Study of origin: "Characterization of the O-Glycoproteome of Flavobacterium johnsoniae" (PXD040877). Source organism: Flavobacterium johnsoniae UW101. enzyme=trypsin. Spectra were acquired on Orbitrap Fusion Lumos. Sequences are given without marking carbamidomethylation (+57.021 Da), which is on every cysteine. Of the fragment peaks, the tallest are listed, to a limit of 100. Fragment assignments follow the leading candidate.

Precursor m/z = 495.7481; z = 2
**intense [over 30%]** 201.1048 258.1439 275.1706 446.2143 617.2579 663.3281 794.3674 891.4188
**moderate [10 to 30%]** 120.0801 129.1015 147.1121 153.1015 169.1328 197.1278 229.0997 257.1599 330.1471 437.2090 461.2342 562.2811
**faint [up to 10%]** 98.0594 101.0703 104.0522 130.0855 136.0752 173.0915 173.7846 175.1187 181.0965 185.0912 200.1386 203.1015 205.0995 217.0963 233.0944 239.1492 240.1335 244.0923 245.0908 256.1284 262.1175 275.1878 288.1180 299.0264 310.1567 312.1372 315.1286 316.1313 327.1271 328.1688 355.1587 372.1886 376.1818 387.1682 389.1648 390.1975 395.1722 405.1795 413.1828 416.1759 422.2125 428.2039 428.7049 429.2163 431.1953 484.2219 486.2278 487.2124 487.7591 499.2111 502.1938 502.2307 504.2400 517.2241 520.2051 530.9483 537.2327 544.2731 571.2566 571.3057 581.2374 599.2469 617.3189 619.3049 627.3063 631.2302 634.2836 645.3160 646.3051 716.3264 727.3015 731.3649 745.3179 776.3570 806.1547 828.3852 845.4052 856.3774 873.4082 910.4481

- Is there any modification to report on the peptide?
  No modifications to list.

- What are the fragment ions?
  - y(1), 147.1121
- y(2), 275.1706
- y(3), 390.1975
- y(4), 461.2342
- y(5), 562.2811
- y(6), 663.3281
- y(7), 794.3674
- y(8), 891.4188
- y(8)++, 446.2143
- b(2), 197.1278
- b(3), 328.1688
- b(4), 429.2163
- b(7), 716.3264
- y(1)-H2O, 129.1015
- y(1)-NH3, 130.0855
- y(2)-H2O, 257.1599
- y(2)-NH3, 258.1439
- y(3)-H2O, 372.1886
- y(5)-H2O, 544.2731
- y(6)-H2O, 645.3160
- y(6)-NH3, 646.3051
- y(7)-H2O, 776.3570
- y(8)-H2O, 873.4082
- y(8)-H2O++, 437.2090
- b(3)-H2O, 310.1567
- a(2), 169.1328
- internal TA, 173.0915
- internal TT-H2O, 185.0912
- internal PM-CO, 201.1048
- internal TT, 203.1015
- internal MT-CO, 205.0995
- internal PM, 229.0997
- internal MT, 233.0944
- internal DQ, 244.0923
- internal TAD, 288.1180
- internal PMT-H2O, 312.1372
- internal ADQ, 315.1286
- internal PMT, 330.1471
- internal TTAD, 389.1648
- internal MTTA, 405.1795
- internal TADQ, 416.1759
- internal PMTT, 431.1953
- internal PMTTA, 502.2307
- internal PMTTAD, 617.2579
- immonium Q, 101.0703
- immonium M, 104.0522

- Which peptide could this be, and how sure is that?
  VPMTTADQK, probability 0.99

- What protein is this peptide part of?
  4Fe-4S ferredoxin, iron-sulfur binding domain protein (Fjoh_1635, A5FJF2), residues 297 to 305.

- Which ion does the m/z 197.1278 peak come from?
  m/z 197.1278: b(2), the first 2 residues (VP), charge 1+.

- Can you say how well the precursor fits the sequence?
  -3.6 ppm, based on a calculated m/z of 495.7499.

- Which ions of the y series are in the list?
  y1, y2, y3, y4, y5, y6, y7 and y8.